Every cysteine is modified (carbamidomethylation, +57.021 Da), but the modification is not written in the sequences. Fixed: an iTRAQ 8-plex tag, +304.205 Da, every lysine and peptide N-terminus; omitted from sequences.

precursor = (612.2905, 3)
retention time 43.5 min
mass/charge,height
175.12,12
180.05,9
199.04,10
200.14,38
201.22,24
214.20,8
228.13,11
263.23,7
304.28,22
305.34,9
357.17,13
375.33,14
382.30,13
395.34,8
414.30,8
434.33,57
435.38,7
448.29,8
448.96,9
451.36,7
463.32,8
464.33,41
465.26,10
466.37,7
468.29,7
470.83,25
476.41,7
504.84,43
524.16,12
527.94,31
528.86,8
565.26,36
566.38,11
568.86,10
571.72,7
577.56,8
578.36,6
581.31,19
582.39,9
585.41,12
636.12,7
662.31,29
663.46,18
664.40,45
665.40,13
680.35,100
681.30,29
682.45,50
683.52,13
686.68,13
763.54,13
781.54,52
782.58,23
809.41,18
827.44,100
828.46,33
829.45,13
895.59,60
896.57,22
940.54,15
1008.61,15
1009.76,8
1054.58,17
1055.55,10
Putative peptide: EFTVNIM[+15.9949]DTCER (confident)
Modified residues: oxidation on M7
Molecular formula: C69[13C]7H123N20[15N]O27S2
Theoretical neutral mass: 1833.8544 Da
Intensity explained: 77%
Backbone bonds with an ion: 11 of 11
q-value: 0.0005
Protein match: DnaJ homolog subfamily A member 3, mitochondrial (Dnaja3, A6K4R9)
Observed mass: 1833.850 Da
Stretches of unproven order: none
Peak labels:
- y1+ +R, 175.12
- y2+ +E, 304.28
- y3+ +C, 464.33
- y4+ +T, 565.26
- y5+ +D, 680.35
- y6+ +M[+15.9949], 827.44
- y6++, 414.30
- y7+ +I, 940.54
- y7++, 470.83
- y8+ +N, 1054.58
- y8++, 527.94
- y9++ +V, 577.56
- b1+ +E, 434.33
- b2+ +F, 581.31
- b3+ +T, 682.45
- b4+ +V, 781.54
- b5+ +N, 895.59
- b6+ +I, 1008.61
- b6++, 504.84
- b8++ +M[+15.9949]D, 636.12
- b9++ +T, 686.68
- y5-H2O+, 662.31
- y6-H2O+, 809.41
- b3-H2O+, 664.40
- b4-H2O+, 763.54
- b1+ 13C, 435.38
- y3+ 13C, 465.26
- y4+ 13C, 566.38
- b2+ 13C, 582.39
- b3-H2O+ 13C, 665.40
- y5+ 13C, 681.30
- b3+ 13C, 683.52
- b4+ 13C, 782.58
- y6+ 13C, 828.46
- b5+ 13C, 896.57
- b6+ 13C, 1009.76
- y8+ 13C, 1055.55

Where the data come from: The origin of the sample is Rattus rattus. Recorded for this sample: material: INS-1E insulinoma cells; strain: INS-1E. Proteolytic enzyme: trypsin. MS2 spectra: CID, acquired on LTQ Orbitrap Velos. Fragment masses are of low resolution, good to about 0.5 m/z.